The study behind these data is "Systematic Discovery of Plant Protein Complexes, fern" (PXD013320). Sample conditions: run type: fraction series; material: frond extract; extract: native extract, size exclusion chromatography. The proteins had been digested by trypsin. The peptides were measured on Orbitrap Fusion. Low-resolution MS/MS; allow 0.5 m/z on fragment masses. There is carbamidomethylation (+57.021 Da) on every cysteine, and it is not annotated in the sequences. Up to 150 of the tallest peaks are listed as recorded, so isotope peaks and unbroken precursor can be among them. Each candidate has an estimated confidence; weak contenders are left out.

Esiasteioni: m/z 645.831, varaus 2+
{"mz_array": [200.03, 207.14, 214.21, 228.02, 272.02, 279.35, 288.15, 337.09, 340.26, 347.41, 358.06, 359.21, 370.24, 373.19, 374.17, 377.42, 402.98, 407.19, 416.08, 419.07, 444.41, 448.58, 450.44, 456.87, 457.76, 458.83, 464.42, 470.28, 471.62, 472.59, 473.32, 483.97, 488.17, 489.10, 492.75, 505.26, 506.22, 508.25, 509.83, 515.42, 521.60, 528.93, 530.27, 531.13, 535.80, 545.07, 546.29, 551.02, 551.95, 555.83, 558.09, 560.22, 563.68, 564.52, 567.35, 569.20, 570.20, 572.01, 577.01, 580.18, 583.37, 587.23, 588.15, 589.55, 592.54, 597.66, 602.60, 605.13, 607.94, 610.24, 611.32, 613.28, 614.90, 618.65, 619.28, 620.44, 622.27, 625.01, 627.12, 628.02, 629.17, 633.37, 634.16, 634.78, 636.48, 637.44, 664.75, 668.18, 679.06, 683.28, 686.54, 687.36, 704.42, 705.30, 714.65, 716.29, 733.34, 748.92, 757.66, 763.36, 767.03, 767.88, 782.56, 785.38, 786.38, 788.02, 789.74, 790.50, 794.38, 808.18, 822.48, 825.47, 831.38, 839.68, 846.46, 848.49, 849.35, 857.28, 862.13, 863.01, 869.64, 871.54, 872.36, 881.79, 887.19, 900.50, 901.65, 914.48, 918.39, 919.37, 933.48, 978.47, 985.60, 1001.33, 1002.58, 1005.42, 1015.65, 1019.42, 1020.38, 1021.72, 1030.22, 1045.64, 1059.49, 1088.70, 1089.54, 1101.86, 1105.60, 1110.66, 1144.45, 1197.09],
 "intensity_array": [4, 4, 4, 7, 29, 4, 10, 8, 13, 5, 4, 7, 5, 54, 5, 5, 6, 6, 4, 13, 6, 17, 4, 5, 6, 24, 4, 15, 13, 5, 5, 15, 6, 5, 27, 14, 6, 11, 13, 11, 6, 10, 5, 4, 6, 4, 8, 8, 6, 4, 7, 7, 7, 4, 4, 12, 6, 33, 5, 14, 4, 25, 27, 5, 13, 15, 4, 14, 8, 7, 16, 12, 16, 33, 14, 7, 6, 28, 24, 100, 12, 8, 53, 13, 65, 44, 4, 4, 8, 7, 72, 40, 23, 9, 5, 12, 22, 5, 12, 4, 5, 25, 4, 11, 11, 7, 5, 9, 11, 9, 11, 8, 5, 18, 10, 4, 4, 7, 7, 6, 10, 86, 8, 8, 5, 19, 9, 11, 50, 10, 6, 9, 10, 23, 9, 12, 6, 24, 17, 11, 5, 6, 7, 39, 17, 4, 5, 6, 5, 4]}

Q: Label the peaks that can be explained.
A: 686.54 = y6 | 636.48 = prec-H2O++ | 373.19 = y3 | 918.39 = b9 | 687.36 = y6 M+1 | 1088.70 = y10 | 272.02 = y2 or b3-H2O | 587.23 = y5 | 1019.42 = b10 | 1001.33 = y9 or b10-H2O | 704.42 = b7 | 1020.38 = b10 M+1 | 1089.54 = y10 M+1 | 605.13 = b6 | 914.48 = y8 | 785.38 = y7 | 919.37 = b9 M+1 | 705.30 = b7 M+1 | 359.21 = b4-H2O | 488.17 = b5-H2O | 374.17 = y3 M+1

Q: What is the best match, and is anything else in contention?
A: TTSSEVVDVTPR
Estimated probability: 0.99
Lower-ranked matches: nothing close

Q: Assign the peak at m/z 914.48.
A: mz=914.48; ion=y8; description=the last 8 residues (EVVDVTPR), charge 1+

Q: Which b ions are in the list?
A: b6, b7, b9 and b10.

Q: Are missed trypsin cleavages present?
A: The peptide contains none.

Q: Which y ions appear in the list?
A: y3, y5, y6, y7, y8 and y10.